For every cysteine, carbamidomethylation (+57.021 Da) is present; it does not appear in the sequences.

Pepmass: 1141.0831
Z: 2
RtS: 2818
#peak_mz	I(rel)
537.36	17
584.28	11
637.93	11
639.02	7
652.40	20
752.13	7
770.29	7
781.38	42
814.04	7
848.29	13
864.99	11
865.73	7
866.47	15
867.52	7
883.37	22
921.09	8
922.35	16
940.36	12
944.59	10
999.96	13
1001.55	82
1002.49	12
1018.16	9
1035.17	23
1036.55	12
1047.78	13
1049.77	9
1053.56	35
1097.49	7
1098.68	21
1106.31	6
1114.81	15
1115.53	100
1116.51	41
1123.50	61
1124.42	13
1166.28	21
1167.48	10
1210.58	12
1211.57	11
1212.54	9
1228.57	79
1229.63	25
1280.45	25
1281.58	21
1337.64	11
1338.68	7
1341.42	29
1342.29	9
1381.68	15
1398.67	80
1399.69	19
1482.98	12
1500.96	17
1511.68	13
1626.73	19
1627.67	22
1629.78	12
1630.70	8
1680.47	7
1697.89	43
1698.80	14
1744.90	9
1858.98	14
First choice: AVINSVADLGLLNGYEDNTFR
Est. probability: 99%
Modifications: none
Formula: C100H157N27O34
Mass error: +5.7 ppm
Share of listed intensity explained: 71%
From protein: Endo-1,4-beta-xylanase A (xynA1_6, A0A136WIQ2)
Species: Anaerotignum neopropionicum
Observed mass: 2280.152 Da
Interpreted peaks: 1115.53: y_9 | 1001.55: y_8 | 1398.67: y_12 | 1228.57: y_10 | 1697.89: y_15 | 781.38: y_6 | 1116.51: y_9 iso1 | 1053.56: b_11 | 1341.42: y_11 | 1229.63: y_10 iso1 | 883.37: b_9 | 1627.67: y_14 iso1 | 652.40: y_5 | 1399.69: y_12 iso1 | 1626.73: y_14 | 1500.96: b_15 | 537.36: y_4 | 1381.68: y_12-NH3 | 866.47: b_9-NH3 | 1698.80: y_15 iso1 | 1858.98: b_18 | 1511.68: y_13 | 1210.58: y_10-H2O | 1036.55: b_11-NH3 | 940.36: b_10 | 1629.78: b_16 | 1002.49: y_8 iso1 | 1337.64: b_14 | 1211.57: y_10-H2O iso1 | 584.28: b_6 | 944.59: y_7 | 1342.29: y_11 iso1 | 1744.90: b_17 | 1630.70: b_16 iso1 | 867.52: b_9-NH3 iso1 | 814.04: y_14 2+ | 1097.49: y_9-H2O | 1338.68: b_14 iso1 | 770.29: b_8

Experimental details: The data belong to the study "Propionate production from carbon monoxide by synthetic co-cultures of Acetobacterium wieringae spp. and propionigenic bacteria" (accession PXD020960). Organisms in this study: Acetobacterium wieringae and Anaerotignum neopropionicum DSM 3847. The sample: strain: Acetobacterium wieringae strain JM + Anaerotignum neopropionicum DSM 3847; material: cell pellet; treatment: carbon monoxide with 20 mM acetate; medium: basal medium with 1 mM formate, 0.1 g/L yeast extract, 20 mM acetate, CO/N2/CO2 (50:30:20) headspace; time: day 15; extract: SDS lysate, in-gel trypsin digest; fraction: gel slice 1. The proteins underwent trypsin digestion. The spectra come from LTQ Orbitrap, and fragmentation was by CID. Fragment masses are of low resolution, good to about 0.5 m/z.